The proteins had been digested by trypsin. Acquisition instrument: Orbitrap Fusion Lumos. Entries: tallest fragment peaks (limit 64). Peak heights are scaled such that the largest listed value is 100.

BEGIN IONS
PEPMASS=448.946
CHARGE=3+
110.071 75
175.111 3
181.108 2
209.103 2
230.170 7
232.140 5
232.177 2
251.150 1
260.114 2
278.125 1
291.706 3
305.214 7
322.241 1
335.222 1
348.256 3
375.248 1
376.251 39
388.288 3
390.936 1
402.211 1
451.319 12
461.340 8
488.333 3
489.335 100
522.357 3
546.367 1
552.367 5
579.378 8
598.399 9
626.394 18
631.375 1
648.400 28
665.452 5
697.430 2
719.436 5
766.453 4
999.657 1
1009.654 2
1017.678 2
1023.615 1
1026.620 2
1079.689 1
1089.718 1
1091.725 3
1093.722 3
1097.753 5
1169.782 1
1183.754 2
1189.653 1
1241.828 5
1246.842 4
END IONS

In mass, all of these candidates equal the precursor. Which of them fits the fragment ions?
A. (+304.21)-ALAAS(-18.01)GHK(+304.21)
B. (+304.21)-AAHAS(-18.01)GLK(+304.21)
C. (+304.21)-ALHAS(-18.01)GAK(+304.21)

C fits best. Tally of matched b and y ions: 3 for A, 2 for B and 10 for C.

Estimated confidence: probable
Peak assignments: {"b2": 489.335, "H immonium": 110.071, "b1": 376.251, "y4": 648.400, "b3": 626.394, "y1": 451.319, "a3": 598.399, "a2": 461.340, "y3": 579.378, "cleaved tag": 305.214, "y5": 719.436, "b5": 766.453, "a1": 348.256, "y2": 522.357, "int(HA)": 209.103, "int(HAS(-18.01)-H2O)": 260.114, "b4": 697.430, "int(HA-CO)": 181.108, "int(LH)": 251.150, "int(HAS(-18.01))": 278.125, "y4-NH3": 631.375}